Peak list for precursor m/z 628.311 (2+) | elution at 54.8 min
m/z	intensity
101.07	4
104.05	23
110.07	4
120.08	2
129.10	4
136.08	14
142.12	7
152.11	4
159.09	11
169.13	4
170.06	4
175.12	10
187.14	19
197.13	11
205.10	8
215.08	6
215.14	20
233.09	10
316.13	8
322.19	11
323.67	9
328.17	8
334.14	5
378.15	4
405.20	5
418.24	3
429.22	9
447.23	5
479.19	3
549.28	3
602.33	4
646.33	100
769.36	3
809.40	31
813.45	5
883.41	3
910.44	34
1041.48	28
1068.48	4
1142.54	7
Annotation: 175.12 = y1 +R | 418.24 = y4 +SVG | 549.28 = y5 +M | 646.33 = y6 +P | 323.67 = y6^2 | 809.40 = y7 +Y | 405.20 = y7^2 | 910.44 = y8 +T | 1041.48 = y9 +M | 1142.54 = y10 +T | 215.14 = b2 +LT | 447.23 = b4 +MT | 197.13 = b2-18 | 328.17 = b3-18 | 429.22 = b4-18 | 187.14 = a2 | 205.10 = internal-TM-28 | 215.08 = internal-TM-18 | 233.09 = internal-TM | 316.13 = internal-PMS | 334.14 = internal-TMT | 479.19 = internal-YPMS | 104.05 = imm. M | 136.08 = imm. Y
Top hit: LTMTYPMSVGR 99%
Modifications: none
Chemical formula: C54H90N14O16S2
Matched intensity: 83%
Backbone bonds with an ion: 8 of 10
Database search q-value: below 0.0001
Protein match: Thioredoxin peroxidase (Pden_2756, A1B5P6)
Residues: 144-154
Protein's organism: Paracoccus denitrificans
Neutral mass: 1254.607 Da

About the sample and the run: The sample originates from Paracoccus denitrificans SD1. Conditions of this sample: material: cells. Digestion protease: trypsin. Note that the data were acquired on Orbitrap Exploris 480 with HCD fragmentation.